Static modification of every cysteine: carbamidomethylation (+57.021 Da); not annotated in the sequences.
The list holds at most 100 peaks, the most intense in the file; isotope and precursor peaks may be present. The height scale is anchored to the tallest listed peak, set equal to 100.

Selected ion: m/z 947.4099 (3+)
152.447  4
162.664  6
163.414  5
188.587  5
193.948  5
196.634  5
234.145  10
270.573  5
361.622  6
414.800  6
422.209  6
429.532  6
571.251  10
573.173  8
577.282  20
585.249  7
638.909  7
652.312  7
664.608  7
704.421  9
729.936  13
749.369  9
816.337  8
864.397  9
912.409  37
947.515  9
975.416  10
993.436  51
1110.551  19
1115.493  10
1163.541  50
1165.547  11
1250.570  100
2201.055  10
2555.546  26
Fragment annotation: y2 = 234.145, y5 = 577.282, y7 = 749.369, y8 = 864.397, y9 = 993.436, y11 = 1163.541, y12 = 1250.570, b10 = 1115.493, y9-H2O = 975.416, b8-NH3 = 912.409
Peptide call: QQTQTDNIADSDDSASGIEDTADDLSK 0.90
Modifications: none
Bond coverage: 8 of 26
Source protein: Terminal uridylyltransferase 4 (Tut4, B2RX14)
Taxon: Mus musculus
Observed mass: 2839.208 Da

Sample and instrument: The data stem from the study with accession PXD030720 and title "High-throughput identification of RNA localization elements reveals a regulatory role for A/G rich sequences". Sample species: Mus musculus. Digestion was done with trypsin. Measured on Q Exactive HF. Fragments with a clear isotope pattern were recalculated as singly charged ions.